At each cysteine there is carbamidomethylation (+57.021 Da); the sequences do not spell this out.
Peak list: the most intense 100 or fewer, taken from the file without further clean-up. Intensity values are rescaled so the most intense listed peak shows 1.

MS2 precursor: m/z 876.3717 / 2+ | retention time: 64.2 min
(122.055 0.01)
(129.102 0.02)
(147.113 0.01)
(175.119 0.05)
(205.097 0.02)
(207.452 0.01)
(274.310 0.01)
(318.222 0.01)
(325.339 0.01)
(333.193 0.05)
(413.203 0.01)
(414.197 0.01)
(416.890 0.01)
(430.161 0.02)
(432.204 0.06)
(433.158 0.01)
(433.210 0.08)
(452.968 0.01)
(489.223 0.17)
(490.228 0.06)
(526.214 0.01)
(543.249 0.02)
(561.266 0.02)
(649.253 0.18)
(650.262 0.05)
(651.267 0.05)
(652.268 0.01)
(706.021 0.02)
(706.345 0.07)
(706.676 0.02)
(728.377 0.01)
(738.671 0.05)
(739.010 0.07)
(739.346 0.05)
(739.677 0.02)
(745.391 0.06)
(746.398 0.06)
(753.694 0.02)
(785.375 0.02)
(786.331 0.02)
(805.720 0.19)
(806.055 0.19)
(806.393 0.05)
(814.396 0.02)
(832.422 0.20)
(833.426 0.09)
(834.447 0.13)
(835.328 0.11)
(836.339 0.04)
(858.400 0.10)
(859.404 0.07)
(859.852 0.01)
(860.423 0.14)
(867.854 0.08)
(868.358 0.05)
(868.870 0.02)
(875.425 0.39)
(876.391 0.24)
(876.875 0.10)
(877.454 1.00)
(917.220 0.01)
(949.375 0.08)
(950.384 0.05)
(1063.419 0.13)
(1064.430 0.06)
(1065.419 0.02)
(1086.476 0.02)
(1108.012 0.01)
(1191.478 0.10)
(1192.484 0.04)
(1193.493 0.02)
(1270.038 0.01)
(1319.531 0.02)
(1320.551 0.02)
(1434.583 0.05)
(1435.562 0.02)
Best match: FGLDQQNNWCGPCR, probability 0.99
Molecular formula: C73H106N24O23S2
Calculated mass: 1750.7304 Da
Precursor error: -0.9 ppm
Intensity explained: 29%
Neutral mass: 1750.729 Da
Order not shown by the fragments: F1-G2, P12-C13
Fragment matches: 175.119: y1 +R | 432.204: y3 +PC | 489.223: y4 +G | 649.253: y5 +C | 835.328: y6 +W | 949.375: y7 +N | 1063.419: y8 +N | 1191.478: y9 +Q | 1319.531: y10 +Q | 1434.583: y11 +D | 205.097: b2 +FG | 433.210: b4 +LD | 561.266: b5 +Q | 1320.551: b11 | 543.249: b5-H2O | 786.331: b7-NH3 | 1086.476: b9-NH3 | 867.854: precursor-NH3++ | 414.197: int GLDQ | 490.228: y4 iso1 | 650.262: y5 iso1 | 868.358: precursor-NH3++ iso1 | 950.384: y7 iso1 | 1064.430: y8 iso1 | 1192.484: y9 iso1 | 1193.493: y9 iso2

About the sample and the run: The sample under study is from Homo sapiens. Recorded for this sample: strain: U2OS; treatment: hydroxyurea; time: 2 h; extract: His10-SUMO-2 conjugate purification (denaturing). The enzyme used for digestion was trypsin. Note that fragmentation was by HCD.